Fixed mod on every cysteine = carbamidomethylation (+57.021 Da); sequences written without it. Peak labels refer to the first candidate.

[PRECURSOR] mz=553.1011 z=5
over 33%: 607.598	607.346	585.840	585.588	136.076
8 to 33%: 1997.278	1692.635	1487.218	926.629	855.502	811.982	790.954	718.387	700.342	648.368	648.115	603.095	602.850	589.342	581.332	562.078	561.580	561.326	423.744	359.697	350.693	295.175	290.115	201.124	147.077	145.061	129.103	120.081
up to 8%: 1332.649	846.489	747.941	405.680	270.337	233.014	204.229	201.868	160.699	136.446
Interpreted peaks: y6 589.342, y6 2+ 295.175, y7 718.387, y7 2+ 359.697, y8 846.489, y8 2+ 423.744, y7-H2O 2+ 350.693, a2 145.061, imm Y 136.076
Plausible peptides:
1. DGYSPPERVAQRYVIAIKEGKGRAT (prob. 60%)
2. something unlisted (prob. 40%)
Neutral mass: 2760.469 Da

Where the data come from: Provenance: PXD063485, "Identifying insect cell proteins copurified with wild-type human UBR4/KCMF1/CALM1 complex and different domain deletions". Origin (species): Trichoplusia ni. Sample conditions: strain: High Five cells; material: purified recombinant human UBR4/KCMF1/CALM1 complex with copurified insect proteins; extract: HisTrap affinity and size-exclusion purification. The peptides come from proteins digested with Asp-N. Spectra from Orbitrap Exploris 480, fragmentation method HCD.